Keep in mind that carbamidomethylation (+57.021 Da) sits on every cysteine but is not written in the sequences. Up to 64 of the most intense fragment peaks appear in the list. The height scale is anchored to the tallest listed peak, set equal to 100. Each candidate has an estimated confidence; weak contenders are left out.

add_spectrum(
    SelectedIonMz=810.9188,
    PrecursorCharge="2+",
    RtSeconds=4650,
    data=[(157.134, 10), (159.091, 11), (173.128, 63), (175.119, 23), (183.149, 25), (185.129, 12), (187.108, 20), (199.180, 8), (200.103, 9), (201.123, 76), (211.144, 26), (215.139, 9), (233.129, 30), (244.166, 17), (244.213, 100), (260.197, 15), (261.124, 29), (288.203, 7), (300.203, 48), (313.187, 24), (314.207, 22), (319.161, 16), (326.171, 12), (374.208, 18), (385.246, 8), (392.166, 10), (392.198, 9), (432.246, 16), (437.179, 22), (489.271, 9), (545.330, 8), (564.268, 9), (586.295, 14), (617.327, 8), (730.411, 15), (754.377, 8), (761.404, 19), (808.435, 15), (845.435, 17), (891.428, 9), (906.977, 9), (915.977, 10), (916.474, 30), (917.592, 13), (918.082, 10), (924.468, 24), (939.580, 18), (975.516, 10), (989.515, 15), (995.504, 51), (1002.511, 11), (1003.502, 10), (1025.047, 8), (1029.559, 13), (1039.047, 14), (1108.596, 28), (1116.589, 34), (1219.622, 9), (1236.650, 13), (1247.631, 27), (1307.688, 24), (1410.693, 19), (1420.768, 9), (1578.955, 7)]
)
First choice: LPYMSLADIQNDIK
Confidence in the match: secure, 99%
Other possibilities: none
Modified residues: none
Elemental formula: C72H117N17O23S
Calculated monoisotopic mass: 1619.8229 Da
Stretches of unproven order: N11-D12, I13-K14
Peaks accounted for:
- y10+, 1116.589
- y8+, 916.474
- y11+, 1247.631
- b2+, 211.144
- a2+, 183.149
- y12+, 1410.693
- b3+, 374.208
- y7+, 845.435
- y2+, 260.197
- y6+, 730.411
- y9+, 1029.559
- internal PYM, 392.166
- y4+, 489.271
- b8+, 891.428
- y13++, 754.377
- y5+, 617.327
Apparently also in the isolation window: TVIAQIAYSEIIGDK, charge 2, m/z 810.95; its peaks: b2+ 201.123, b3+ 314.207, y3+ 319.161, b4+ 385.246, y4+ 432.246, y5+ 545.330, y7+ 761.404, y8+ 924.468, y9+ 995.504, y10+ 1108.596, y11+ 1236.650, y12+ 1307.688, y13+ 1420.768

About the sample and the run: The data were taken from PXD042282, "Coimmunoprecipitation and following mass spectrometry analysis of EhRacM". Biological source: Entamoeba histolytica HM-1:IMSS. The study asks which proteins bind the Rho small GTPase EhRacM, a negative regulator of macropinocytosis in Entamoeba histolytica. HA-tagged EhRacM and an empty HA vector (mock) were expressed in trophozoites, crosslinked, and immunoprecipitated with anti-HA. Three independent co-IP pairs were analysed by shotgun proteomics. The sample: strain: HM-1:IMSS; material: trophozoites; genotype: empty vector (pEhEx-HA mock); treatment: DSP crosslinking; medium: BIS medium; extract: anti-HA co-immunoprecipitation eluate. Enzyme used for proteolysis: trypsin. Data acquired on Orbitrap Fusion Lumos.